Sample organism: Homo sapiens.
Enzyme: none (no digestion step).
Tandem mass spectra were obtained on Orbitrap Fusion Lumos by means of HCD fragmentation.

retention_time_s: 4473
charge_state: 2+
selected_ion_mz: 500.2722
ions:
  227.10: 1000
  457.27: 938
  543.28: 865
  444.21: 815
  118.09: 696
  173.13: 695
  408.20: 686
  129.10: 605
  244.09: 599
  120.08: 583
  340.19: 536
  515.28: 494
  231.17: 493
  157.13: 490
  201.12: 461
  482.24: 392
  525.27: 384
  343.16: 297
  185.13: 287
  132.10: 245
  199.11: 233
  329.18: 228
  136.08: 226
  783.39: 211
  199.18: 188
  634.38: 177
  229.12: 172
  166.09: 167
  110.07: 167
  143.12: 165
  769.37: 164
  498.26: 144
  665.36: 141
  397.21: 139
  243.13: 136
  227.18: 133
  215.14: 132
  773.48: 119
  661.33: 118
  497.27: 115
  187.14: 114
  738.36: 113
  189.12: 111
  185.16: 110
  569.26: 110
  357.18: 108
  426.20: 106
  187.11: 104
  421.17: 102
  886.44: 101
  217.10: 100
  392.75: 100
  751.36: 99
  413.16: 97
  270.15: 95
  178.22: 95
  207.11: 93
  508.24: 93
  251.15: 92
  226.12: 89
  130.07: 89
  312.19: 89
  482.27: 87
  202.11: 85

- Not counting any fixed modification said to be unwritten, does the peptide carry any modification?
  Nope.

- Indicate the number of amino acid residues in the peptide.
  A total of 9 residues.

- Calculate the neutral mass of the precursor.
  998.530 Da, which is the difference m/z − 1.00728 multiplied by 2.

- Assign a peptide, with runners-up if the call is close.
  SLQDVPELV
Est. probability: 99%
Other possibilities: nothing close

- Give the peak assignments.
  * 118.09 = y1
* 173.13 = a2
* 201.12 = b2
* 231.17 = y2
* 329.18 = b3
* 340.19 = int PEL
* 343.16 = int QDV
* 357.18 = int LQD
* 426.20 = b4-18
* 444.21 = b4
* 457.27 = y4
* 515.28 = a5
* 525.27 = b5-18
* 543.28 = b5
* 751.36 = b7-18
* 769.37 = b7

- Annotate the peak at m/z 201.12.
  Peak at m/z 201.12, assigned b2: the first 2 residues (SL), charge 1+.

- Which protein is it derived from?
  Refilin-B (RFLNB, Q8N5W9), residues 6 to 14.